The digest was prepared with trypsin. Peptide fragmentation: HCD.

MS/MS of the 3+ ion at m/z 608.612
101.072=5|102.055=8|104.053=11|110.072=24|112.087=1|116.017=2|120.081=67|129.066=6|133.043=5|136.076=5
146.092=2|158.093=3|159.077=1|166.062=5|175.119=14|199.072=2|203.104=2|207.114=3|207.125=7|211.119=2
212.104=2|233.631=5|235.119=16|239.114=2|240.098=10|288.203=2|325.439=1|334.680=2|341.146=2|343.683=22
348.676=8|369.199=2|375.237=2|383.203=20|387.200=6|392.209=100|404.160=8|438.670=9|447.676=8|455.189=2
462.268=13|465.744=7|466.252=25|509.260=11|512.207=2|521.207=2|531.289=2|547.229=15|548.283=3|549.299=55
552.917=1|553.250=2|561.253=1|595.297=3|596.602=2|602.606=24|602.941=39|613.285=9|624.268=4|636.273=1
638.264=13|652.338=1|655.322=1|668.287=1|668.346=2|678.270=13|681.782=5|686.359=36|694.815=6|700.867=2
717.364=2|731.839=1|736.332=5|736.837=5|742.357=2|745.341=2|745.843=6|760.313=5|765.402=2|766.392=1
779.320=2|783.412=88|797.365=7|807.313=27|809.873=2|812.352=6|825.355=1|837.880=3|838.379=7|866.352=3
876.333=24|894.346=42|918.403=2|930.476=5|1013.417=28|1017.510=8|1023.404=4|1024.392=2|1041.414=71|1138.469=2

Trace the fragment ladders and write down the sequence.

Precursor neutral mass is 1822.814 Da (m/z 608.612, charge state 3+).

y ladder, starting at 19.018 for water plus a proton, read from the C-terminus:
y1 175.119: +156.101 = R
y2 288.203: +113.084 = L/I
y3 375.237: +87.034 = S
y4 462.268: +87.031 = S
y5 549.299: +87.031 = S
y6 686.359: +137.060 = H
y7 783.412: +97.053 = P
y8 930.476: +147.064 = F
y9 1017.510: +87.034 = S
Gap between the last y ion and the whole peptide (MH+): 806.31 = residues left unassigned

Starting from a proton (1.007), the b series reads from the N-terminus:
b 387.200: +386.193 = residues left unassigned
b 547.229: +160.029 = C(+57.02)
b 678.270: +131.041 = M
b 807.313: +129.043 = E
b 894.346: +87.033 = S
b 1041.414: +147.068 = F
b 1138.469: +97.055 = P

So far the sequence reads <386.193>C[+57.0215]MESFPHSSSLR, with masses in place of the unread parts. L is written for L/I.

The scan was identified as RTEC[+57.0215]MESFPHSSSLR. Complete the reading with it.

RTE weighs 386.191, for the gap of 386.193.
Whole peptide: calculated 1822.809 Da, measured 1822.814.

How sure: almost certain, 99%
Ion assignments:
- 392.21: y7++
- 783.41: y7
- 1041.41: b8
- 120.08: imm(F)
- 549.30: y5
- 894.35: b7
- 602.94: precursor-NH3+++
- 686.36: y6
- 1013.42: a8
- 807.31: b6
- 602.61: precursor-H2O+++
- 876.33: b7-H2O
- 110.07: imm(H)
- 343.68: y6++
- 383.20: y7-H2O++
- 235.12: internal PH
- 547.23: b4
- 175.12: y1
- 678.27: b5
- 638.26: b10++
- 462.27: y4
- 104.05: imm(M)
- 509.26: y9++
- 438.67: b7-H2O++
- 447.68: b7++
- 102.06: imm(E)
- 1017.51: y9
- 404.16: b6++
- 465.74: y8++
- 207.13: internal PH-CO
- 387.20: b3
- 133.04: imm(C(cam))
- 930.48: y8
- 681.78: b11++
- 1023.40: b8-H2O
- 158.09: y1-NH3
- 866.35: a7
- 334.68: y6-H2O++
- 1024.39: b8-NH3
- 531.29: y5-H2O
- 765.40: y7-H2O
- 779.32: a6
- 512.21: b8-H2O++
- 521.21: b8++
- 375.24: y3
- 1138.47: b9
- 668.35: y6-H2O
- 288.20: y2
- 825.36: b14++
- 112.09: imm(R-NH3)
- 766.39: y7-NH3